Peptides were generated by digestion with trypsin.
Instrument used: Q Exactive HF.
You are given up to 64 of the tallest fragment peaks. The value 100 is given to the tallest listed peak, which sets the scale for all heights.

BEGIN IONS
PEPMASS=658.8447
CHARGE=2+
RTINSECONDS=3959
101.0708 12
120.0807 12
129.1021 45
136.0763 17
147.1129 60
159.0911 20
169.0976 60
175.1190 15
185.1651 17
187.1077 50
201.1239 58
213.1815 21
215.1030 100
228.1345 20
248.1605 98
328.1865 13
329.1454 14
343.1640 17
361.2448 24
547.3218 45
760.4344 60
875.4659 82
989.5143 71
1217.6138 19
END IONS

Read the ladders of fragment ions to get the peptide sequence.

For the precursor at m/z 658.8447 in charge state 2+, the neutral mass is 1315.675 Da.

The y-ion series, read from the C-terminus, with a start of 19.018 (water plus a proton):
y1 147.1129: +128.0951 = K
y2 248.1605: +101.0476 = T
y3 361.2448: +113.0843 = L/I
y4 547.3218: +186.0770 = W
y 760.4344: +213.1126 = a gap consistent with G + R, or N + V
y 875.4659: +115.0315 = D
y 989.5143: +114.0484 = N
y 1217.6138: +228.0995 = a gap consistent with D + L/I, or E + V, or M + P, or N + N
What remains between the final y ion and the whole peptide (MH+)? 99.07 = V

We read the b series from the N-terminus, starting from a proton (1.007):
b2 215.1030: +214.0957 = a gap consistent with D + V
b3 328.1865: +113.0835 = L/I

Between the cleavages of b 215.1030 and y 1217.6138, by the precursor mass: 115.03 = D

From these steps alone: VDLND[213.1126]WLTK. Leu and Ile weigh the same, so both are written L.

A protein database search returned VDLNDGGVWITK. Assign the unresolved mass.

213.1126: GGV, 213.111 by calculation
Peptide mass: 1315.677 Da (calculated).

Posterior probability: 99%
Explained peaks: 129.1021: y1-H2O, 147.1129: y1, 159.0911: immonium W, 187.1077: a2, 215.1030: b2, 228.1345: LN internal, 248.1605: y2, 328.1865: b3, 329.1454: DGGV internal, 343.1640: DLN internal, 361.2448: y3, 547.3218: y4, 760.4344: y7, 875.4659: y8, 989.5143: y9, 1217.6138: y11